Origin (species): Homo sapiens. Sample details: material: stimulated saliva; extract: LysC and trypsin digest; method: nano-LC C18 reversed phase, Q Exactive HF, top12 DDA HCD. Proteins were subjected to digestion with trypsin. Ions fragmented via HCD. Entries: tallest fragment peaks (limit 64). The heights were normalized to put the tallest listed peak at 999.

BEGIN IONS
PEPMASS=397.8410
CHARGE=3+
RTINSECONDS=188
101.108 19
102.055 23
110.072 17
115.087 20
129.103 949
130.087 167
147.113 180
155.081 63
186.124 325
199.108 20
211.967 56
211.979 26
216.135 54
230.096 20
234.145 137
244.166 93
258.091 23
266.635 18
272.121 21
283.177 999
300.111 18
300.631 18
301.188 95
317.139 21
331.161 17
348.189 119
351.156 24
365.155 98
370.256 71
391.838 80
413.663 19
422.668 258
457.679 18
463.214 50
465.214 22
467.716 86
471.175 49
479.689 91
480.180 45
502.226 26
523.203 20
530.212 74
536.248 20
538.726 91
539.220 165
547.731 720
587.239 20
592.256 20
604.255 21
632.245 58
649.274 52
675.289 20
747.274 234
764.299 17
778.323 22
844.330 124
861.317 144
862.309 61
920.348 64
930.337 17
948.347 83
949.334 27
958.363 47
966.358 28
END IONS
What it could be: {"PC(cam)REGEDNSK": 0.99}
Molecular formula: C45H74N16O20S
Explained intensity: 57%
Bonds covered: 9 of 9
Source protein: Desmoglein-3 (DSG3, P32926)
Measured neutral mass: 1190.501 Da
Residues the ladder does not order: none
Peak identities:
101.108 → Imm-K
102.055 → Imm-E
129.103 → y1-H2O
130.087 → y1-NH3
147.113 → y1
216.135 → y2-H2O
230.096 → a2
234.145 → y2
258.091 → b2
272.121 → b4^2+
300.631 → b5^2+
317.139 → internal-C(cam)R
331.161 → y3-NH3
348.189 → y3
365.155 → b6^2+
391.838 → p-H2O^3+
413.663 → b7-H2O^2+
422.668 → b7^2+
463.214 → y4
467.716 → y8^2+
471.175 → b8-NH3^2+
479.689 → b8^2+
523.203 → b9^2+
538.726 → y9-H2O^2+
539.220 → y9-NH3^2+
547.731 → y9^2+
592.256 → y5
649.274 → y6
778.323 → y7
844.330 → b7
958.363 → b8